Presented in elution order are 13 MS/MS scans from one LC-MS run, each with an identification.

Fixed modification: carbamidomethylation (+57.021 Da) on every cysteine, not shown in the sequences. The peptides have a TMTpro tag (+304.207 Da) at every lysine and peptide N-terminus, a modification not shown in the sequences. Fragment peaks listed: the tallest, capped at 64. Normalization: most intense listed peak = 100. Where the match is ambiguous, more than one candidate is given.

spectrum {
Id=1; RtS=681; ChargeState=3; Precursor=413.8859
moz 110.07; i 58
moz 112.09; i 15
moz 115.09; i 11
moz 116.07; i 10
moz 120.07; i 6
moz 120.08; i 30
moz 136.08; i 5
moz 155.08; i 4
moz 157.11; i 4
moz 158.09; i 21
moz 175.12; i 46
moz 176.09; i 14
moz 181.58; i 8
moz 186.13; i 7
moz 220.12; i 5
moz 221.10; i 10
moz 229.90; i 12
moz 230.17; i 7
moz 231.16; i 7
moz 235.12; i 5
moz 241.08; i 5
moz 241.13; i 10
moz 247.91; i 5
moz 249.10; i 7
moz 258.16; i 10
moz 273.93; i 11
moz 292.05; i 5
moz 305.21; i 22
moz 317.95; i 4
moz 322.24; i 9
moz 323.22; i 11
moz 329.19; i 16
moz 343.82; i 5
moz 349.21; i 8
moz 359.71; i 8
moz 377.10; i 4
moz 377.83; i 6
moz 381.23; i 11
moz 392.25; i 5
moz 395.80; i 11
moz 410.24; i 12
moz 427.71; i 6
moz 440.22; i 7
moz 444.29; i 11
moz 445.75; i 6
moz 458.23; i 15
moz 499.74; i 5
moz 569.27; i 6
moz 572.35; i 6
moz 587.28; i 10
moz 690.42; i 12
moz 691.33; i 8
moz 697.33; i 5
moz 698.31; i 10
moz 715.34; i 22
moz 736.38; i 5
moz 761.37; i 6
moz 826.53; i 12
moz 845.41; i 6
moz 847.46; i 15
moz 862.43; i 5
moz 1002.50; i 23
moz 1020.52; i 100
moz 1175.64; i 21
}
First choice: RQEEAM(+15.99)R
Certainty: 85%
Next best: QREAEM(+15.99)R 5%
PTMs: oxidation on M6 | Source protein: Protein TANC2 (Tanc2, A2A690) | Residues: 440-446 | Order taken from the database: Q2-E3, A5-M6
Peak assignments for the leading candidate:
Imm-R-NH3 112.09
y1-H2O 157.11
y1-NH3 158.09
y1 175.12
b1 2+ 231.16
y2-CH4SO 258.16
whole tag 305.21
y3-CH4SO 329.19
b3 2+ 359.71
y4-CH4SO 458.23
b2-NH3 572.35
y5-CH4SO 587.28
a3 690.42
y6-CH4SO 715.34
b4 847.46

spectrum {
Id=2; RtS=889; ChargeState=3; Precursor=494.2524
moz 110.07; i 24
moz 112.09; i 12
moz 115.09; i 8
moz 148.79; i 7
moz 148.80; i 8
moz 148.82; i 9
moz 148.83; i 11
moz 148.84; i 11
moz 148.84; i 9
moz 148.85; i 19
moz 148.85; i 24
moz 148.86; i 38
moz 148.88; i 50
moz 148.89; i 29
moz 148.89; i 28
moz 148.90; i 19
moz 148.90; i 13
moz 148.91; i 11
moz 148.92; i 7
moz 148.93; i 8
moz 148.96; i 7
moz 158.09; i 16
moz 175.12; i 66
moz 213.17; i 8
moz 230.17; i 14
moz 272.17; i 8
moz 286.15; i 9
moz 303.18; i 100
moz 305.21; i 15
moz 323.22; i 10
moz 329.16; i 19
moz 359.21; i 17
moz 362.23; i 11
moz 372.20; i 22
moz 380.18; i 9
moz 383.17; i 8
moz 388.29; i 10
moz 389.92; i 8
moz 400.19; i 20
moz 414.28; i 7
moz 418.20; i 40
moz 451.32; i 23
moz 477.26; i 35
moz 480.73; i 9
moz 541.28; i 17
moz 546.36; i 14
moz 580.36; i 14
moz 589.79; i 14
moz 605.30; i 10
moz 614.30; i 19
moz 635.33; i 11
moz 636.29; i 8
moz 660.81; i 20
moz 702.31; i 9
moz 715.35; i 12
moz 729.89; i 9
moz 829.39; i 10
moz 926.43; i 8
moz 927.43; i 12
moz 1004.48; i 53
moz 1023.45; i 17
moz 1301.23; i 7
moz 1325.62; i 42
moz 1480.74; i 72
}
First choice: GDTGNTGRDGAR
Certainty: 99%
PTMs: only the fixed ones | Source protein: Collagen alpha-2(I) chain (Col1a2, Q01149) | Residues: 670-681 | Order taken from the database: T3-G4, N5-R8, G10-A11
Peak assignments:
Imm-R-NH3 112.09
y1-NH3 158.09
y1 175.12
y3-NH3 286.15
y3 303.18
whole tag 305.21
internal GRD 329.16
b1 362.23
y4-H2O 400.19
y4 418.20
b2 477.26
b9 2+ 589.79
y6-NH3 614.30
b4 635.33
y7-NH3 715.35
y8-NH3 829.39
y10 1004.48
parent 1480.74

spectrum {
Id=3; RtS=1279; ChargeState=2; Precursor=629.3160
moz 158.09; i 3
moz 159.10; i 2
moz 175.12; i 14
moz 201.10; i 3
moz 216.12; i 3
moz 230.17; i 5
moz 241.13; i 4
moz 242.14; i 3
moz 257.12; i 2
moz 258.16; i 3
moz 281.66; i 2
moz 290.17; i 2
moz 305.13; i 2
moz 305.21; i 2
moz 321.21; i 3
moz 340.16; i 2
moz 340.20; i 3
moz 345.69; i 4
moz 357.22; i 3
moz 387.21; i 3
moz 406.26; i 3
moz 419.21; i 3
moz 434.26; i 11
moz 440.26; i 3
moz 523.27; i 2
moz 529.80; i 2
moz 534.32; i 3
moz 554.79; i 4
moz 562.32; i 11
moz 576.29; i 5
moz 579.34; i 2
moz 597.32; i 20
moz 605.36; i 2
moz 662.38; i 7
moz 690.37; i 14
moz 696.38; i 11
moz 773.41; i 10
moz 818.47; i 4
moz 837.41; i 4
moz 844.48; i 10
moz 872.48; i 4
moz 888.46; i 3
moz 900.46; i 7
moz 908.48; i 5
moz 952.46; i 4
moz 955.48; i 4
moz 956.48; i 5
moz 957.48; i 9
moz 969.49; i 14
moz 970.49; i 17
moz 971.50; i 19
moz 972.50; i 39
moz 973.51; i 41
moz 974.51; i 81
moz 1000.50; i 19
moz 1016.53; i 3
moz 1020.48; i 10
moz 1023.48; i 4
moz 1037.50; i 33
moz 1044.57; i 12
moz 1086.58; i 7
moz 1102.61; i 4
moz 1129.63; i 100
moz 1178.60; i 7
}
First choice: EQQM(+15.99)VM(+15.99)R
Certainty: 90%
PTMs: oxidation on M4 and oxidation on M6 | Order taken from the database: V5-M6
Peak assignments:
y1-NH3 158.09
y1 175.12
y2-CH4SO 258.16
y2-NH3 305.13
whole tag 305.21
y3-CH4SO 357.22
a1 406.26
b1 434.26
a2 534.32
b2 562.32
parent-CH4SO 2+ 597.32
a3 662.38
b3 690.37
b4-CH4SO 773.41
b4 837.41
b5-CH4SO 872.48

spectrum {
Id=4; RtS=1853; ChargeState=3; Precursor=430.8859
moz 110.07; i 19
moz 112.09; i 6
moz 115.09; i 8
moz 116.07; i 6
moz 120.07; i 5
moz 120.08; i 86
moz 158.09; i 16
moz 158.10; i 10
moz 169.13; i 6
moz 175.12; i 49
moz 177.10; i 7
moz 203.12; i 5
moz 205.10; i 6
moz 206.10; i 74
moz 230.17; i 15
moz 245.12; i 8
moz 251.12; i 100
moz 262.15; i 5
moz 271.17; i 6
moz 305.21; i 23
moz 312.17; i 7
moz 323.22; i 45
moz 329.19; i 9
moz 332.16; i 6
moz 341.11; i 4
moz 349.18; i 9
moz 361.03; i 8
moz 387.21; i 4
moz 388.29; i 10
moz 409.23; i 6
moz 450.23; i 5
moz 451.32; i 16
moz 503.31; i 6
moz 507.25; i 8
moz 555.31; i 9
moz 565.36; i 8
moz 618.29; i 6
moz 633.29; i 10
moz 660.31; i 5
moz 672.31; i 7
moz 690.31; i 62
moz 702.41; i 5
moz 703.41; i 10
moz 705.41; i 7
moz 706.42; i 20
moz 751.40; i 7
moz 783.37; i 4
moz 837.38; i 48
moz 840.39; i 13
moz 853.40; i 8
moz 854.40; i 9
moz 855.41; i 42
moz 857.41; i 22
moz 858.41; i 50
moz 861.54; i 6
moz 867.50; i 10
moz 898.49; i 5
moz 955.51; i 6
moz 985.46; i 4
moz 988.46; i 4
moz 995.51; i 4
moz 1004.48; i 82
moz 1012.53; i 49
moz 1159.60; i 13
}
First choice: MFGGSGTSSR
Certainty: 99%
PTMs: only the fixed ones | Source protein: Vimentin (Vim, P20152) | Residues: 14-23 | Order taken from the database: M1-S5
Peak assignments:
Imm-R-NH3 112.09
Imm-F 120.08
y1-NH3 158.09
y1 175.12
y2-NH3 245.12
y2 262.15
whole tag 305.21
y3-NH3 332.16
y3 349.18
y4 450.23
y5 507.25
y7-H2O 633.29
y8-H2O 690.31
y9-H2O 837.38

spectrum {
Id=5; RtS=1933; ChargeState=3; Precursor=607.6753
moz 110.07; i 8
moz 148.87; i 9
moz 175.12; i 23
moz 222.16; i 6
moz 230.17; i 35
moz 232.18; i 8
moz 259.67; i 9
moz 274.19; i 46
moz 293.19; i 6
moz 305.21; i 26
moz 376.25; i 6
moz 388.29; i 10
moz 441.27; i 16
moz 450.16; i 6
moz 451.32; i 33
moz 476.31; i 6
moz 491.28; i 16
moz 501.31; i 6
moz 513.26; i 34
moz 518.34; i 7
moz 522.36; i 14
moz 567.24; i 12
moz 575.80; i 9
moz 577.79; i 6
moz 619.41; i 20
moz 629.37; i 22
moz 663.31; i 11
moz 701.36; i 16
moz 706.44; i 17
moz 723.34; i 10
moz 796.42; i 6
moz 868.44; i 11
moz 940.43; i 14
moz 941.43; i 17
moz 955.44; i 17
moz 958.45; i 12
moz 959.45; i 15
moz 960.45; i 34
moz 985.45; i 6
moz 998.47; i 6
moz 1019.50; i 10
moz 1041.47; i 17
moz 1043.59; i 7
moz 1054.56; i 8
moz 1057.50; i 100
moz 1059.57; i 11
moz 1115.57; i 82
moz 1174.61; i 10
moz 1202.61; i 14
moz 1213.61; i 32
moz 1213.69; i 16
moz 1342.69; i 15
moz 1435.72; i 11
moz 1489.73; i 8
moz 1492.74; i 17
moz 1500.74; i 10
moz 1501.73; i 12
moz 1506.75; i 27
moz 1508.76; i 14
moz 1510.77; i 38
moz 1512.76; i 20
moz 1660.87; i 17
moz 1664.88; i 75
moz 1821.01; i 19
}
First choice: GRQPGAEDSPAK
Certainty: 90%
PTMs: only the fixed ones | Source protein: Sphingosine-1-phosphate phosphatase 1 (Sgpp1, Q9JI99) | Residues: 57-68 | Order taken from the database: G1-R2, Q3-D8
Peak assignments:
b2 2+ 259.67
whole tag 305.21
y1 451.32
b2-NH3 501.31
b2 518.34
y2 522.36
y3 619.41
b3-NH3 629.37
y4 706.44
b8 1115.57
a9 1174.61
b9 1202.61
parent 1821.01

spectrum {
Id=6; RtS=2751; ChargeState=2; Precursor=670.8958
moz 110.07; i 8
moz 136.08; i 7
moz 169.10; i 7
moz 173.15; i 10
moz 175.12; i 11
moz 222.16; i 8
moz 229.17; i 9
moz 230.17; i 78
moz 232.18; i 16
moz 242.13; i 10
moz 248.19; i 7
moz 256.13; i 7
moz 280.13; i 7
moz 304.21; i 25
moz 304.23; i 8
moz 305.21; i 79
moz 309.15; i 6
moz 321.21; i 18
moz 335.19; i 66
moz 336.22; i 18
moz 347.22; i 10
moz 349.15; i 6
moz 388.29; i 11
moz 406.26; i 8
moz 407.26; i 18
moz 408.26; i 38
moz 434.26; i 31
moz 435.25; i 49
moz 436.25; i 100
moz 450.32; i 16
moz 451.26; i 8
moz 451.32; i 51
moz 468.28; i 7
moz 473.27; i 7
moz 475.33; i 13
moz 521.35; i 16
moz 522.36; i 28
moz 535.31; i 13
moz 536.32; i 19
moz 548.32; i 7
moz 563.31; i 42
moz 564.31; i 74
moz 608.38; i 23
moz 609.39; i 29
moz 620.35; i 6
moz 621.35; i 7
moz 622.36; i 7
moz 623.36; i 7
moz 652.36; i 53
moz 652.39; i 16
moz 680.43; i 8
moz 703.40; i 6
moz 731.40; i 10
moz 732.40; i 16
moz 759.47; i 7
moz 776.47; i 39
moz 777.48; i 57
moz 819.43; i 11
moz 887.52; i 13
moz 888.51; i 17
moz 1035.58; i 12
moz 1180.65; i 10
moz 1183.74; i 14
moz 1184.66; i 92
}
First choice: MQPASAK
Certainty: 99%
PTMs: only the fixed ones | Source protein: Prostaglandin E synthase 3 (Ptges3, Q9R0Q7) | Residues: 1-7 | Order taken from the database: none
Peak assignments:
internal PAS 256.13
whole tag 305.21
a1 408.26
b1 436.25
y1 451.32
y2 522.36
a2 536.32
b2 564.31
y3 609.39
y4 680.43
b4 732.40
y5-H2O 759.47
y5 777.48
b5 819.43
y6-H2O 887.52
y6-NH3 888.51

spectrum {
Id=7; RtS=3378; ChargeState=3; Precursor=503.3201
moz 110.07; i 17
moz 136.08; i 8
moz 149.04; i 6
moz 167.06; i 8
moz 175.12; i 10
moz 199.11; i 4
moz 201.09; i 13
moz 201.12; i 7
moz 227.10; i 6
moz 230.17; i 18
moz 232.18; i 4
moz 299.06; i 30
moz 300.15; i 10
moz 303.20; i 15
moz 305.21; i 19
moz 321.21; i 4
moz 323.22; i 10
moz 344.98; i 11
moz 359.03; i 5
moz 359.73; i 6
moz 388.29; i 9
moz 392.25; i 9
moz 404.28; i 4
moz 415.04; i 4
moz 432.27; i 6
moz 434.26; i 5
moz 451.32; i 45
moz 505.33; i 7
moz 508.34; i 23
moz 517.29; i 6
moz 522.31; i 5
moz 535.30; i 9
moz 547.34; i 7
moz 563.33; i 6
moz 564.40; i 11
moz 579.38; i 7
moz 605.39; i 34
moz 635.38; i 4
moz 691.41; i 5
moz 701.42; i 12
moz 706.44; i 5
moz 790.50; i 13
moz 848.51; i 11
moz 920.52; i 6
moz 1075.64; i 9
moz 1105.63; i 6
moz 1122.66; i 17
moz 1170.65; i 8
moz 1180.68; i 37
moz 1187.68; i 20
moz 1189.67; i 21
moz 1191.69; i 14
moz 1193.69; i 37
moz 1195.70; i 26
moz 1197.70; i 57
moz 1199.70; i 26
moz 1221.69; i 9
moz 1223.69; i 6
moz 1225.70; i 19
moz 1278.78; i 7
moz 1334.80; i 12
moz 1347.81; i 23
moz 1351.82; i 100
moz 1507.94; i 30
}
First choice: SIGRPELK
Certainty: 90%
PTMs: only the fixed ones | Order taken from the database: G3-R4, P5-E6
Peak assignments:
whole tag 305.21
b4 2+ 359.73
b1 392.25
y1 451.32
b2 505.33
y2 564.40
b4-NH3 701.42
y4 790.50
parent 1507.94

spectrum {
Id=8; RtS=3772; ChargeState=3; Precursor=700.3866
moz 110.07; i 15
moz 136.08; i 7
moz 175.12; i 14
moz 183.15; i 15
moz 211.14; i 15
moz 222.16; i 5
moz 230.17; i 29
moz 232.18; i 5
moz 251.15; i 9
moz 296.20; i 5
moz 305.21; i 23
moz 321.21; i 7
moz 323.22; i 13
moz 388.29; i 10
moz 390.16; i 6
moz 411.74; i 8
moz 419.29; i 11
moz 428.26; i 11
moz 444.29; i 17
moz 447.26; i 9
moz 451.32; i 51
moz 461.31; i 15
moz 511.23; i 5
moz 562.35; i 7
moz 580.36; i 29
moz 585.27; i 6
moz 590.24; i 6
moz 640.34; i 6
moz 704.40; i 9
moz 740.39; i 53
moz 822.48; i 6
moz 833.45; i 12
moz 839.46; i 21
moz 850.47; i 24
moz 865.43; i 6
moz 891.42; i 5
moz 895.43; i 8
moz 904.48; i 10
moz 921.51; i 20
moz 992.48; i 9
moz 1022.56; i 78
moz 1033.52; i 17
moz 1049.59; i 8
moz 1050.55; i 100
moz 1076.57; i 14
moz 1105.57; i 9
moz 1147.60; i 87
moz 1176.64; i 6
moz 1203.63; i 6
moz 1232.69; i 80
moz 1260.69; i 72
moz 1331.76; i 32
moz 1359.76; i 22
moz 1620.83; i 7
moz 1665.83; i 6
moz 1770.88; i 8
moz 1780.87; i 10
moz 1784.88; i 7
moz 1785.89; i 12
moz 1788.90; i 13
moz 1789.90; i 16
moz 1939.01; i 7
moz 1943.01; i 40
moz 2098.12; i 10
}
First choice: RPYEAEPLVCEK
Certainty: 99%
PTMs: only the fixed ones | Source protein: DBH-like monooxygenase protein 1 (Moxd1, Q9CXI3) | Residues: 572-583 | Order taken from the database: P2-E4
Peak assignments:
Imm-Y 136.08
internal PL-CO 183.15
internal PL 211.14
whole tag 305.21
internal PYE 390.16
y1 451.32
b1 461.31
y2-H2O 562.35
y2 580.36
internal PYEAE 590.24
b3-NH3 704.40
y3 740.39
a4 822.48
b4-NH3 833.45
y4 839.46
b4 850.47
b5-NH3 904.48
b5 921.51
a6 1022.56
b6-NH3 1033.52
y6 1049.59
b6 1050.55
b7 1147.60
a8 1232.69
b8 1260.69
a9 1331.76
b9 1359.76
y11-H2O 1620.83

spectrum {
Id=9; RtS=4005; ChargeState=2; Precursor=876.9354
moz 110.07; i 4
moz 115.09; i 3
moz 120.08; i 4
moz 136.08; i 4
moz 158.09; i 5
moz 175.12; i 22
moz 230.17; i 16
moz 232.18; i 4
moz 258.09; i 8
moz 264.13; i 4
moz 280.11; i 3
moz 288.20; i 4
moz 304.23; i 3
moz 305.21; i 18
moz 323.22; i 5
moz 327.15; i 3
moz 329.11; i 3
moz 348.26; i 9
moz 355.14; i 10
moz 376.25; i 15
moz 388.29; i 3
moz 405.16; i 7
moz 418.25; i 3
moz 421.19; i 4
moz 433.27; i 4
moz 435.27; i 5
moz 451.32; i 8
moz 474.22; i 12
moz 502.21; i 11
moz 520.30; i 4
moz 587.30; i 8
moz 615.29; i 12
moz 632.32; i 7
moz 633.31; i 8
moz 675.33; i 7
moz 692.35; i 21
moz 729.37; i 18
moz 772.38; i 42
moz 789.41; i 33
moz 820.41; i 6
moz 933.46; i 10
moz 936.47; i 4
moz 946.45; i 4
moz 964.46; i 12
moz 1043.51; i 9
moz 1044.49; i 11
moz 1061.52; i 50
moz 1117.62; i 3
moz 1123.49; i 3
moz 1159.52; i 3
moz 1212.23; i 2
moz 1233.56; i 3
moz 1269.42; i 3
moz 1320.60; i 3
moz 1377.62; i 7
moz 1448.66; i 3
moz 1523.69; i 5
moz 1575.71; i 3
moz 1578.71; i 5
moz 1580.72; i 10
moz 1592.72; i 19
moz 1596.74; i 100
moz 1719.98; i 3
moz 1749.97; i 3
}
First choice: AGSGDQGSPPCFLR
Certainty: 99%
PTMs: only the fixed ones | Source protein: Obscurin-like protein 1 (Obsl1, D3YYU8) | Residues: 3-16 | Order taken from the database: G4-D5, G7-S8, P10-C11
Peak assignments:
Imm-F 120.08
y1-NH3 158.09
y1 175.12
internal PC 258.09
y2 288.20
whole tag 305.21
a1 348.26
internal PPC 355.14
b1 376.25
internal PCF 405.16
y3-NH3 418.25
internal CFL 421.19
b2 433.27
y3 435.27
internal PPCF 502.21
b3 520.30
internal PPCFL 615.29
y5-NH3 675.33
b5 692.35
y6-NH3 772.38
y6 789.41
b6 820.41
y8 933.46
a8 936.47
b8-H2O 946.45
b8 964.46
b9-H2O 1043.51
b9-NH3 1044.49
b9 1061.52
y10-NH3 1159.52
y11 1233.56
y12 1320.60
y13 1377.62

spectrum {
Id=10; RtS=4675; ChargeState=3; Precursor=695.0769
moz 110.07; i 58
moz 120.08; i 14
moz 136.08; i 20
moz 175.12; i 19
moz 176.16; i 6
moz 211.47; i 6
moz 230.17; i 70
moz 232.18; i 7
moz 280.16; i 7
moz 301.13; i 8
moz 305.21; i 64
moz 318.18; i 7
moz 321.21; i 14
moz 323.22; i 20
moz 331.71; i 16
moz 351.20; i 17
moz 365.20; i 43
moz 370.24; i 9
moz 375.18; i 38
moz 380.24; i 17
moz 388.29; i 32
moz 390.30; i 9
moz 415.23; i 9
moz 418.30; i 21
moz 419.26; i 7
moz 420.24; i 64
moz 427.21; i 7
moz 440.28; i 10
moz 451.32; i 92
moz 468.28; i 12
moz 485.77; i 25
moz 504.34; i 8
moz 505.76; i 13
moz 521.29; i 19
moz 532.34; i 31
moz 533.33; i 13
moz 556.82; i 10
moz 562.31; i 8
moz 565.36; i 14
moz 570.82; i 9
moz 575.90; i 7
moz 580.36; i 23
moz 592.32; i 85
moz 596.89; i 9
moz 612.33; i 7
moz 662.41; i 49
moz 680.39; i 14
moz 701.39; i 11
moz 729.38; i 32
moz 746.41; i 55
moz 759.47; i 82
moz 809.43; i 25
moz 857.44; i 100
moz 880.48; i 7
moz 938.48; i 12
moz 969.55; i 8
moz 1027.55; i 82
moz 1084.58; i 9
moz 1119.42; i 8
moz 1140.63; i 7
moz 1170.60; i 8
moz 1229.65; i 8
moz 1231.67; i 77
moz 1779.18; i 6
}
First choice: DTAHQLGLLAPPNK
Certainty: 99%
PTMs: only the fixed ones | Source protein: Oncostatin-M-specific receptor subunit beta (Osmr, O70458) | Residues: 873-886 | Order taken from the database: L9-A10
Peak assignments:
Imm-H 110.07
whole tag 305.21
y3 2+ 331.71
b4 2+ 365.20
y4 2+ 380.24
b1 420.24
y1 451.32
b6 2+ 485.77
b7-NH3 2+ 505.76
b2 521.29
b8-NH3 2+ 562.31
y2 565.36
b8 2+ 570.82
b3 592.32
y3 662.41
a4 701.39
b4 729.38
y4 759.47
b5 857.44
b7 1027.55
b8 1140.63

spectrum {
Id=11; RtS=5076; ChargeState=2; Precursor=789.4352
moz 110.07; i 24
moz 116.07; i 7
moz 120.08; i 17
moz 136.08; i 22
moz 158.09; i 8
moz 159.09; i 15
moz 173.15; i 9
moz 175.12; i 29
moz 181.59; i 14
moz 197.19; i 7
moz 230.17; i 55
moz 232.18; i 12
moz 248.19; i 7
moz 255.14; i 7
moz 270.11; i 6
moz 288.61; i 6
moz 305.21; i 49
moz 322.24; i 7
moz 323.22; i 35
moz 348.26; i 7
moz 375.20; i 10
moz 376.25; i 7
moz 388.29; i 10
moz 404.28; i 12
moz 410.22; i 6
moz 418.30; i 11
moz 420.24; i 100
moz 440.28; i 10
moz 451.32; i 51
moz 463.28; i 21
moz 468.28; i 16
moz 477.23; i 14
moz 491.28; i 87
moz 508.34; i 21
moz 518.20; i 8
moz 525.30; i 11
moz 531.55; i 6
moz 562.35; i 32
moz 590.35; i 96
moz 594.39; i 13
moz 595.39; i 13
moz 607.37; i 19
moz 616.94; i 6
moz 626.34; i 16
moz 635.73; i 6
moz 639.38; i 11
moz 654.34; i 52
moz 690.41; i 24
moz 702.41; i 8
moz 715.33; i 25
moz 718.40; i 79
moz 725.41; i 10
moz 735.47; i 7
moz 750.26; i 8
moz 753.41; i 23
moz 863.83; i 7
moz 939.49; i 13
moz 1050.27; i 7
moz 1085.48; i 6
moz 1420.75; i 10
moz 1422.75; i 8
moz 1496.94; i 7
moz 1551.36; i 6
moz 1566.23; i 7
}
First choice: YGEVWMGK
Certainty: 99%
PTMs: only the fixed ones | Order taken from the database: none
Peak assignments:
Imm-Y 136.08
Imm-W 159.09
whole tag 305.21
a1 440.28
y1 451.32
b1 468.28
y2 508.34
b2 525.30
a3 626.34
y3 639.38
b3 654.34
a4 725.41
b4 753.41
b5 939.49

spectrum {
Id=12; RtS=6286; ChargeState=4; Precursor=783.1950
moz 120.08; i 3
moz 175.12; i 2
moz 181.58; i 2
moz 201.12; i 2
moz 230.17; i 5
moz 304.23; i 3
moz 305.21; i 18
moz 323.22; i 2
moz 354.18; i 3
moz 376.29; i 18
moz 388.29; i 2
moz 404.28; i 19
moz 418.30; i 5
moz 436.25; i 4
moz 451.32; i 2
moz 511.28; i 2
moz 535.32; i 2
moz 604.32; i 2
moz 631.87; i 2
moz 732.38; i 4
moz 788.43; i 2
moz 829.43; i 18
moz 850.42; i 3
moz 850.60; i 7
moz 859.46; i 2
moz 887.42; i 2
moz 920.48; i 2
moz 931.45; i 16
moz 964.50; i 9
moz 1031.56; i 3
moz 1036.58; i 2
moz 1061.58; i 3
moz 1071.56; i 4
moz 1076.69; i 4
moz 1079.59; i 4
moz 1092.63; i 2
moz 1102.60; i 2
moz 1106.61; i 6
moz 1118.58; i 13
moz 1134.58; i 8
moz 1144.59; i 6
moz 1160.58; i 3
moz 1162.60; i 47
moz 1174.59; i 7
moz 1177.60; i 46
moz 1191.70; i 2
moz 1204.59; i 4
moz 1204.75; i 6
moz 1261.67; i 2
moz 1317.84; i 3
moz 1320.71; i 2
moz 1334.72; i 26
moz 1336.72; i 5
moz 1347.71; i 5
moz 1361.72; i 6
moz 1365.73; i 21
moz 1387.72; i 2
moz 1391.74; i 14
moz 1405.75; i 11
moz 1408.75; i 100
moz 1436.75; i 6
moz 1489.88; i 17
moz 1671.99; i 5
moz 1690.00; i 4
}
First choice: LKPEQLGDISVGNVLEPGAGAVMAR
Certainty: 99%
PTMs: only the fixed ones | Source protein: 3-ketoacyl-CoA thiolase A, peroxisomal (Acaa1a, Q921H8) | Residues: 78-102 | Order taken from the database: P3-E4, G7-D8, I9-S10, V11-V14, L15-E16, G18-A19, G20-A24
Peak assignments:
y1 175.12
whole tag 305.21
b1 418.30
y6 604.32
y8 732.38
y9 829.43
b2 850.60
y11 1071.56
b4 1076.69
b5 1204.75
b6 1317.84
b8 1489.88
b10-H2O 1671.99
b10 1690.00

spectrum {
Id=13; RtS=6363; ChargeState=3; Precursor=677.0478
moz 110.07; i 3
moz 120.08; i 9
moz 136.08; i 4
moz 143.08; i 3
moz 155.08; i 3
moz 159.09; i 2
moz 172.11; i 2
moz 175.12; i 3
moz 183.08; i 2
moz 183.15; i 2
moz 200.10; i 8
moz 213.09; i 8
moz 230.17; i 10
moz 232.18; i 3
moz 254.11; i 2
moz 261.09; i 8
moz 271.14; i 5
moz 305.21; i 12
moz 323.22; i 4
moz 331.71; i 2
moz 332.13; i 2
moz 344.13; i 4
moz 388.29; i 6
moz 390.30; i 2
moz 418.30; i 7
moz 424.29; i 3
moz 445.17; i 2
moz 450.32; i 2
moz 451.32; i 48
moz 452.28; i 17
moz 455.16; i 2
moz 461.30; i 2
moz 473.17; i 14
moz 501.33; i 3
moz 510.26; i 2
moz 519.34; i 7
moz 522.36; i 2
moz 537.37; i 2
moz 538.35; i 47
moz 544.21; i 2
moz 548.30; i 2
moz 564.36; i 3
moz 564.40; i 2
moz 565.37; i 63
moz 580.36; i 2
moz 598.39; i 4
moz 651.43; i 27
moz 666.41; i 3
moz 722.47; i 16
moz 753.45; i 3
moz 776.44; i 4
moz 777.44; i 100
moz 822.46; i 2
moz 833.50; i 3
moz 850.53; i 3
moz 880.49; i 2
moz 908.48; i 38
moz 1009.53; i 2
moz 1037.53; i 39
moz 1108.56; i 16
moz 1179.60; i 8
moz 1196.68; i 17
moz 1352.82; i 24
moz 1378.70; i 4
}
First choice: FLPDMEAAQALSK
Certainty: 99%
PTMs: only the fixed ones | Source protein: Cullin-7 (Cul7, Q8VE73) | Residues: 1007-1019 | Order taken from the database: P3-D4
Peak assignments:
Imm-F 120.08
internal AA 143.08
internal AQ-CO 172.11
internal AQ 200.10
internal PD 213.09
internal ME 261.09
internal AAQ 271.14
whole tag 305.21
internal MEA 332.13
internal PDM 344.13
a1 424.29
y1 451.32
b1 452.28
internal PDME 473.17
a2 537.37
y2 538.35
internal PDMEA 544.21
b2 565.37
y3 651.43
y4 722.47
b4 777.44
y5-NH3 833.50
y5 850.53
a5 880.49
b5 908.48
a6 1009.53
b6 1037.53
b7 1108.56
b8 1179.60
b10 1378.70

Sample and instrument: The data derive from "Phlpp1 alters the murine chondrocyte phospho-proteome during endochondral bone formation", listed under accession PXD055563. The sample analysed here came from Mus musculus. Experimental condition: material: chondrocytes; extract: total protein (unenriched); fraction: 11. Protease: trypsin. Spectra were acquired on Orbitrap Fusion Lumos.